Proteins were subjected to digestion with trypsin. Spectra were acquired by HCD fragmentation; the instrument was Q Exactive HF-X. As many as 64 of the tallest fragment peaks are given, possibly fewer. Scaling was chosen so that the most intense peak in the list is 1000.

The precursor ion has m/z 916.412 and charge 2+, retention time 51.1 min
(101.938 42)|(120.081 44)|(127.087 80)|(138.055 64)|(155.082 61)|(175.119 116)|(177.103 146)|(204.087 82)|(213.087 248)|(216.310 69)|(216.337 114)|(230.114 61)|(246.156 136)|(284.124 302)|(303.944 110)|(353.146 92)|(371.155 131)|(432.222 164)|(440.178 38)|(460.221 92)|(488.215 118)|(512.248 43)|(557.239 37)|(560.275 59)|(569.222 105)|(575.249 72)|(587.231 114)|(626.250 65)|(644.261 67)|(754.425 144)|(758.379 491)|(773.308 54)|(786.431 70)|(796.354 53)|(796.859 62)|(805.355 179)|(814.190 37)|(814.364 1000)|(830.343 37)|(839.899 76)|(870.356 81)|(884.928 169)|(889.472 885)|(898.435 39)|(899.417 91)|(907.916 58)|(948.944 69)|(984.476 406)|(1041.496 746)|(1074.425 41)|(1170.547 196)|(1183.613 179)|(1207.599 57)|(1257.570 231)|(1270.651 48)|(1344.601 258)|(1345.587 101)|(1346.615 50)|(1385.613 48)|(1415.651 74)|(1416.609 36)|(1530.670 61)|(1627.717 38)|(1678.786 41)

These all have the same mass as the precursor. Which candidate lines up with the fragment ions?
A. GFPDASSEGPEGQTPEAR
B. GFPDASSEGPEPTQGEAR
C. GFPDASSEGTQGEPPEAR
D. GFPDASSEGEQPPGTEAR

B, sequence GFPDASSEGPEPTQGEAR. Matched b and y fragment ions: 15 for A, 17 for B, 13 for C and 13 for D.

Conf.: 0.99
Ions assigned:
ion	m/z
y1	175.119
y2	246.156
y4	432.222
y5	560.275
y7	758.379
y9	984.476
y10	1041.496
y11	1170.547
y12	1257.570
y13	1344.601
y14	1415.651
y15	1530.670
y16	1627.717
y16 2+	814.364
b5	488.215
b6	575.249
b11	1074.425
y10-H2O 2+	512.248
y16-H2O 2+	805.355
b6-H2O	557.239
b7-H2O	644.261
b8-H2O	773.308
b9-H2O	830.343
a2	177.103
a5	460.221
int(GP-CO)	127.087
int(GP)	155.082
int(PD)	213.087
int(TQ)	230.114
int(PDA)	284.124
int(PDAS)	371.155
int(PDASSE)	587.231
F immonium	120.081